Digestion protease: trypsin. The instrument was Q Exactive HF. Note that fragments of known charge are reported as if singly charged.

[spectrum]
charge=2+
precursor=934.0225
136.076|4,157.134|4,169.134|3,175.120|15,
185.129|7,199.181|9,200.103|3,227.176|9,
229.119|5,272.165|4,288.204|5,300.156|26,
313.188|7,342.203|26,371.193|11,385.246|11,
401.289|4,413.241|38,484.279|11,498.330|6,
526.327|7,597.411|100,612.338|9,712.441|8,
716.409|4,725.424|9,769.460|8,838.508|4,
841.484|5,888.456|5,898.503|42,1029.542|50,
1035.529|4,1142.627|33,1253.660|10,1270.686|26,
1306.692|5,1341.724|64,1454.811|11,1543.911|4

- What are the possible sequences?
  ILDAIAQLMGEDPVLLR, very strong, 99%

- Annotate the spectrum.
  175.120	y1+
288.204	y2+
401.289	y3+
597.411	y5+
712.441	y6+
841.484	y7+
898.503	y8+
1029.542	y9+
1142.627	y10+
1270.686	y11+
1341.724	y12+
1454.811	y13+
227.176	b2+
342.203	b3+
413.241	b4+
526.327	b5+
725.424	b7+
838.508	b8+
1253.660	y11-NH3+
199.181	a2+
385.246	a4+
498.330	a5+
157.134	int. AI-CO
185.129	int. AI
200.103	int. AQ
229.119	int. LD
300.156	int. LDA
313.188	int. IAQ
371.193	int. DAIA